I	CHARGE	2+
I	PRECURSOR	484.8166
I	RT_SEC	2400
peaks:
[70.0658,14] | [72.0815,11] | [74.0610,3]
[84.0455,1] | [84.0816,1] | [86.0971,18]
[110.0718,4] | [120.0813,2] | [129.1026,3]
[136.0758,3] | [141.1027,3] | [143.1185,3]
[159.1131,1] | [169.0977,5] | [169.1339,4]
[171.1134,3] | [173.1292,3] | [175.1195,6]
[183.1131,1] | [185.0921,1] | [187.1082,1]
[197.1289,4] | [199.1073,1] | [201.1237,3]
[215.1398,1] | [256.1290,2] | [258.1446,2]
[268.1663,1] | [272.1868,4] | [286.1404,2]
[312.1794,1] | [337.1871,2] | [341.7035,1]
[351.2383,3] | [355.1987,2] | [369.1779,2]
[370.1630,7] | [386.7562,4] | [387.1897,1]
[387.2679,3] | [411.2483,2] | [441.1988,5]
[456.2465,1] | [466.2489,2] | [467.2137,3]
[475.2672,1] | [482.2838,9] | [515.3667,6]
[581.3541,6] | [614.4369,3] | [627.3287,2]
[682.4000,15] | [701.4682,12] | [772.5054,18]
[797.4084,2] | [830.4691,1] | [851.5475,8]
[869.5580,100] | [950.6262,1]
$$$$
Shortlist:
1) VPASVKVLR	very strong
Modified residues: none
Elemental formula: C44H81N13O11
Calculated monoisotopic mass: 967.6179 Da
Mass error: +0.8 ppm
Share of listed intensity explained: 70%
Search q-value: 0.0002
Organism: Homo sapiens
Order taken from the database: V7-L8
Matched peaks: 869.56 -> y8 | 86.10 -> imm. L/I | 772.51 -> y7 | 70.07 -> imm. P | 701.47 -> y6 | 72.08 -> imm. V | 851.55 -> y8-H2O | 515.37 -> y4 | 175.12 -> y1 | 169.10 -> internal PA | 169.13 -> a2 | 197.13 -> b2 | 386.76 -> y7++ | 614.44 -> y5 | 351.24 -> y6++ | 141.10 -> internal PA-CO | 387.27 -> y3 | 355.20 -> b4 | 256.13 -> internal PAS | 258.14 -> internal ASV | 337.19 -> b4-H2O | 84.08 -> imm. K-NH3 | 159.11 -> internal SV-CO | 268.17 -> b3 | 187.11 -> internal SV

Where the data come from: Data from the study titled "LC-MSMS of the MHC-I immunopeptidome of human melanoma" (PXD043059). Species of origin: Homo sapiens. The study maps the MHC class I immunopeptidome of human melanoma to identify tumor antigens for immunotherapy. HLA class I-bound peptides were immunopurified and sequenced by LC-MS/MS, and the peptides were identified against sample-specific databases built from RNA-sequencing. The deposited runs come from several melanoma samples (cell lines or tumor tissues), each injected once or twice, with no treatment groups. The sample: extract: MHC class I immunoprecipitated peptides. The analysis was done without digesting the sample with a protease. Instrument of acquisition: orbitrap.